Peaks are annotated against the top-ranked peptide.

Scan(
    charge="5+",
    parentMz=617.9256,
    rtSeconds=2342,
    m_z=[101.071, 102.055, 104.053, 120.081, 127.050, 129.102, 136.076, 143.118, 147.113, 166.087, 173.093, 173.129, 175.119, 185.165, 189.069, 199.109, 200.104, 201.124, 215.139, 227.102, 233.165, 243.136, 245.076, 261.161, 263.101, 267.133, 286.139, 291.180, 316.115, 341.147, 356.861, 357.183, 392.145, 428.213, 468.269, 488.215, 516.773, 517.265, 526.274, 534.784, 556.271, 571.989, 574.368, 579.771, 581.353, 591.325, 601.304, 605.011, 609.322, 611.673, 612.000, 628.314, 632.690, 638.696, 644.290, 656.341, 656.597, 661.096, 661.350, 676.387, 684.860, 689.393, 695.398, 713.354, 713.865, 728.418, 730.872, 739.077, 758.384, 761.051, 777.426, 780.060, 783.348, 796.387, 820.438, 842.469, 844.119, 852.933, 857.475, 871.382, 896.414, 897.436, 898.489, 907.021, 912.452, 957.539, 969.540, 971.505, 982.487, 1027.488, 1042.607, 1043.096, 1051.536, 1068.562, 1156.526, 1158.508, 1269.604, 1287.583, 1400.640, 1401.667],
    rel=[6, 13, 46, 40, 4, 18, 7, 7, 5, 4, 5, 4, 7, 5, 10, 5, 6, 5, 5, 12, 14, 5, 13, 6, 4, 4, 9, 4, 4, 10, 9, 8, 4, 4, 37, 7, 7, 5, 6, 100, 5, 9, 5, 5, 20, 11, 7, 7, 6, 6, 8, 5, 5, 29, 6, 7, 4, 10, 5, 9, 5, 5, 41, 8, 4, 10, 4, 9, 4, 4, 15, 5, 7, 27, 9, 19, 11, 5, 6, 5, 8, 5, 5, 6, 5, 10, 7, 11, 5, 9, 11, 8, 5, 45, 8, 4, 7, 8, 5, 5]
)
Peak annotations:
147.113	y1
574.368	y5
857.475	y14 2+
571.989	y14 3+
907.021	y15 2+
605.011	y15 3+
957.539	y16 2+
638.696	y16 3+
676.387	y17 3+
1042.607	y18 2+
695.398	y18 3+
739.077	y19 3+
777.426	y20 3+
820.438	y21 3+
844.119	y22 3+
286.139	b3
357.183	b4
428.213	b5
556.271	b6
871.382	b9
129.102	y1-H2O
898.489	y15-NH3 2+
316.115	int AED
101.071	Q immonium
102.055	E immonium
104.053	M immonium
Possible peptides:
1. GDLAAQAEDMGLTVIRQEELEELGKNKK | very strong, 99%
Molecular formula: C130H221N37O47S | Calculated mass: 3084.5761 Da | Mass error: +5.0 ppm | Matched intensity: 30% | Bonds covered: 14 of 27 | Protein match: Large ribosomal subunit protein uL1 (rpl1, Q6M0L0) | Residues: 66-93 | Residues the ladder does not order: G1-L3, I15-L23, G24-K27
Likely interfering peptide: MGSSYKELFDELPENFIGHVR, charge 4, m/z 617.81; its peaks: y1 175.119, b2 189.069, y4 468.269, y5 581.353, y6 728.418, y7 842.469, y8 971.505, y9 1068.562, b12 1400.640

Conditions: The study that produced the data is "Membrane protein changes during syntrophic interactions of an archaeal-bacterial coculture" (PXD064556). The study's record names Nitratidesulfovibrio vulgaris str. Hildenborough and Methanococcus maripaludis S2. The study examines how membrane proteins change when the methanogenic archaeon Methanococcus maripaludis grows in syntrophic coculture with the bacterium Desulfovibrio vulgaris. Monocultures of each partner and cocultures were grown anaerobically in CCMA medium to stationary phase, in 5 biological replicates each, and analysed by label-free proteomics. Recorded for this sample: treatment: monoculture; material: whole cells; medium: CCMA medium, anaerobic, 37 °C; time: stationary phase. Proteolytic enzyme: trypsin. The fragmentation method was HCD, and the measurements were made on Orbitrap Exploris 480.